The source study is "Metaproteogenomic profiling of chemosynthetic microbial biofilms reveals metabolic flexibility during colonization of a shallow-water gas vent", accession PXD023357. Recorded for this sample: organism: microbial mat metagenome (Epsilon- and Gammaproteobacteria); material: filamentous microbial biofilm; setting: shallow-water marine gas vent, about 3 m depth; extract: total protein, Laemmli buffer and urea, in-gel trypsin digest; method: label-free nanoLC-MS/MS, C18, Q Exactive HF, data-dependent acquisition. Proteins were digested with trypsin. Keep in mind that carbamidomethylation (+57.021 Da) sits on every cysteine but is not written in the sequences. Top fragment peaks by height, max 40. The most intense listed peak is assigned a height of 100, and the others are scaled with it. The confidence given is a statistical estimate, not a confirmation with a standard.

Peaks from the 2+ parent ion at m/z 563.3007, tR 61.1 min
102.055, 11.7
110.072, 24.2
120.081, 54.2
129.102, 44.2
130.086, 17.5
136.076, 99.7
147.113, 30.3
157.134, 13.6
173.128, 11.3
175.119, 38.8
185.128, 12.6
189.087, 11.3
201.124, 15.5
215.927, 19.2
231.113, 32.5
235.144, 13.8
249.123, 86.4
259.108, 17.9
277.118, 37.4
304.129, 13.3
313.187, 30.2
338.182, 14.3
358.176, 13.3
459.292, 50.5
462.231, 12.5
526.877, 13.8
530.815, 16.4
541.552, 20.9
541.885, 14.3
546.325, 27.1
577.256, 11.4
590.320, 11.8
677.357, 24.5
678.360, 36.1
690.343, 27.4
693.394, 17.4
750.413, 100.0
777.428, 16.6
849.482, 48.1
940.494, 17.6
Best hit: EFVGFSPSKK 99%
Modifications: none
Formula: C53H80N12O15
Calculated mass: 1124.5866 Da
Share of listed intensity explained: 52%
Backbone bonds with an ion: 6 of 9
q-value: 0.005
Order taken from the database: E1-F2, P7-K9
Fragment ions: y1 (147.11) | y4 (459.29) | y5 (546.33) | y6 (693.39) | y7 (750.41) | y8 (849.48) | b2 (277.12) | y1-18 (129.10) | y1-17 (130.09) | b2-18 (259.11) | b3-18 (358.18) | a1 (102.06) | a2 (249.12) | int PSK (313.19) | immonium F (120.08)